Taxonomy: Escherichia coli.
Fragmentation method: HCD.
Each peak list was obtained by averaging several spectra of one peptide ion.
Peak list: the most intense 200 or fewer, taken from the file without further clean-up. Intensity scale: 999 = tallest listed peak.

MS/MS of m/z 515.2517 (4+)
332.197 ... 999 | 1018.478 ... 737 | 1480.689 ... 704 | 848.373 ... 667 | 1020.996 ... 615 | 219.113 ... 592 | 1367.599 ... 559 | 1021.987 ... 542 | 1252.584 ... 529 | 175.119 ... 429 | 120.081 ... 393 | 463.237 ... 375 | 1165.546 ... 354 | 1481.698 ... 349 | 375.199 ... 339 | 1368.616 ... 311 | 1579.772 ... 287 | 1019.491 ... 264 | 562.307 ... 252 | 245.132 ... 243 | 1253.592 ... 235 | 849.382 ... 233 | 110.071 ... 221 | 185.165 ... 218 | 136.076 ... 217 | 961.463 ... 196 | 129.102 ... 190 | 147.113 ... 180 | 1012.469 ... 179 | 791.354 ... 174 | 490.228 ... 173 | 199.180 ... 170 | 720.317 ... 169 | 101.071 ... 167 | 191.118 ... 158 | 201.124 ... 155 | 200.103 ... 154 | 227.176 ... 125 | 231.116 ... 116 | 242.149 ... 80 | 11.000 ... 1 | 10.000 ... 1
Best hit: AFIM[Oxidation]VLDSFGIGATEDAER [very strong, 99%]
Matched intensity: 68%
Interpreted peaks: 175.119: y1, 375.199: y3, 490.228: y4, 720.317: y6, 791.354: y7, 848.373: y8, 961.463: y9, 1018.478: y10, 1165.546: y11, 1252.584: y12, 1367.599: y13, 1480.689: y14, 1579.772: y15, 219.113: b2, 332.197: b3, 191.118: a2, 242.149: internal-IGA, 120.081: F immonium, 849.382: y8 iso1, 1019.491: y10 iso1, 1253.592: y12 iso1, 1368.616: y13 iso1, 1481.698: y14 iso1